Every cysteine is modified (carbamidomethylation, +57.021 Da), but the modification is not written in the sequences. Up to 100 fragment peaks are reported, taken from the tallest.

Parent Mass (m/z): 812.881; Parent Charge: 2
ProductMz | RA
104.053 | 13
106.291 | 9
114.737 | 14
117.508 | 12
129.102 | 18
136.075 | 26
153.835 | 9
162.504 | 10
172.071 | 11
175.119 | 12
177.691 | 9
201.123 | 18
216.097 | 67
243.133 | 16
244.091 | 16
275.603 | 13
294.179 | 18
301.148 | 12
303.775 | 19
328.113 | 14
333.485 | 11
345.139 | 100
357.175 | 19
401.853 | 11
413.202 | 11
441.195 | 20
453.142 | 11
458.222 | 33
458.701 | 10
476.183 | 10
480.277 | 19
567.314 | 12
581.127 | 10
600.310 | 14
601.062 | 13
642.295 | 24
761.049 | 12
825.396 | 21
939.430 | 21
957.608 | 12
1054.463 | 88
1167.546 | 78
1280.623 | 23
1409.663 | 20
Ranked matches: {"TNELIDNEESSVFK": "highly likely, 90%"}
Molecular formula: C69H109N17O28
Monoisotopic mass: 1623.7628 Da
Bonds covered: 9 of 13
Protein match: Uncharacterized protein LOC116296024 (LOC116296024, A0A6P8I4L3)
Residues: 71-84
Precursor neutral mass: 1623.747 Da
What each peak is:
  294.179 y2
  480.277 y4
  567.314 y5
  825.396 y7
  413.202 y7^2
  939.430 y8
  1054.463 y9
  1167.546 y10
  1280.623 y11
  1409.663 y12
  216.097 b2
  345.139 b3
  458.222 b4
  129.102 y1-18
  328.113 b3-17
  441.195 b4-17
  243.133 int. EL
  244.091 int. NE
  357.175 int. NEL

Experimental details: In terms of species, the sample is from Actinia fragacea. The peptides result from digestion with trypsin. Mass spectrometer: Q Exactive HF. Fragmentation method: HCD.